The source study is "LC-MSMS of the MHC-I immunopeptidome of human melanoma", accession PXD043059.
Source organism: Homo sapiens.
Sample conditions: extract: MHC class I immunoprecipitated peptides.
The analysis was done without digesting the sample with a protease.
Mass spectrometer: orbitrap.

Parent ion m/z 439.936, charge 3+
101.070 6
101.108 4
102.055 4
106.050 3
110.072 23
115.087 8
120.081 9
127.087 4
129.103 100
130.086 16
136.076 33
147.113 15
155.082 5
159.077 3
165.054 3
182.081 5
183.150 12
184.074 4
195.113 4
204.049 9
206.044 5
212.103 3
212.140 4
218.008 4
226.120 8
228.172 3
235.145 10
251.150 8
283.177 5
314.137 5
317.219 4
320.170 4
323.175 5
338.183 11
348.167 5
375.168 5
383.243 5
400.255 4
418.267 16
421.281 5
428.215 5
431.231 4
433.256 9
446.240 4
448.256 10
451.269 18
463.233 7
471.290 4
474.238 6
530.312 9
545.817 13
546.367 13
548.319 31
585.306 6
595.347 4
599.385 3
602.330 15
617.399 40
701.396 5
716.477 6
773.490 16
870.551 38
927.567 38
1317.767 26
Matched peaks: 101.108: a1; 127.087: int(GP-CO); 129.103: y1-H2O; 130.086: y1-NH3; 136.076: immonium Y; 147.113: y1; 155.082: int(GP); 159.077: int(TG); 212.103: int(GPG); 228.172: b2; 317.219: y3; 375.168: int(YGPG); 400.255: y4-H2O; 418.267: y4; 431.231: b4-NH3; 448.256: b4; 545.817: y11 2+; 546.367: y5; 585.306: b6-NH3; 595.347: y12 2+; 599.385: y6-H2O; 602.330: b6; 617.399: y6; 701.396: b7; 773.490: y8; 927.567: y10
Proposed peptide: KVYGPGVAKTGLK (99%)
Theoretical neutral mass: 1316.7816 Da
Matched intensity: 53%
Cleavages seen: 11 of 12
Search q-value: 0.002
Protein match: Filamin-A (FLNA, P21333)
Observed mass: 1316.786 Da